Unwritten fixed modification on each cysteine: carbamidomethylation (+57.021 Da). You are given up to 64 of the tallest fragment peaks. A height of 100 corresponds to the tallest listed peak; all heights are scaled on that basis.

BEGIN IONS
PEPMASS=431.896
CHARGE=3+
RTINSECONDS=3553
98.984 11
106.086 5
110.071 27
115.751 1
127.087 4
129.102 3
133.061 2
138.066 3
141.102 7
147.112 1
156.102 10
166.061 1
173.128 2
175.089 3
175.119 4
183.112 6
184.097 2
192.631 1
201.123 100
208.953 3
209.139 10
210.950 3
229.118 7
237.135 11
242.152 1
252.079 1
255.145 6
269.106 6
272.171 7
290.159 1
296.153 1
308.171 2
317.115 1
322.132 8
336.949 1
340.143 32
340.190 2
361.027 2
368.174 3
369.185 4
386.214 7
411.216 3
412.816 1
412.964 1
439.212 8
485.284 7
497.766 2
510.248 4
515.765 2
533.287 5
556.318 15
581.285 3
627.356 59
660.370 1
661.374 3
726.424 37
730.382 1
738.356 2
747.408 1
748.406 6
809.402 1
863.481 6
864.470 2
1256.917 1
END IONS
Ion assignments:
175.119 → y1 +R
272.171 → y2 +P
386.214 → y3 +N
485.284 → y4 +V
556.318 → y5 +A
627.356 → y6 +A
726.424 → y7 +V
863.481 → y8 +H
497.766 → y9^2 +M
533.287 → y10^2 +A
229.118 → b2 +DI
738.356 → b7
809.402 → b8 +A
255.145 → y2-17
369.185 → y3-17
201.123 → a2
209.139 → HV-28 internal
237.135 → HV internal
242.152 → VAA internal
269.106 → MH internal
308.171 → HVA internal
340.143 → AMH internal
368.174 → MHV internal
439.212 → AMHV internal
110.071 → immonium H
First choice: DIAMHVAAVNPR, probability 99%
Elemental formula: C55H92N18O16S | Monoisotopic mass: 1292.6659 Da | Explained intensity: 76% | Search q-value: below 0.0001 | Protein: Elongation factor Ts (tsf, A0ABM5LWE4) | Location: 179-190 | Order not shown by the fragments: D1-I2

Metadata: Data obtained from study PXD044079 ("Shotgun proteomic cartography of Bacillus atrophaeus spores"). The material is from Bacillus atrophaeus ATCC 9372. Protease: trypsin. Recorded on Q Exactive HF.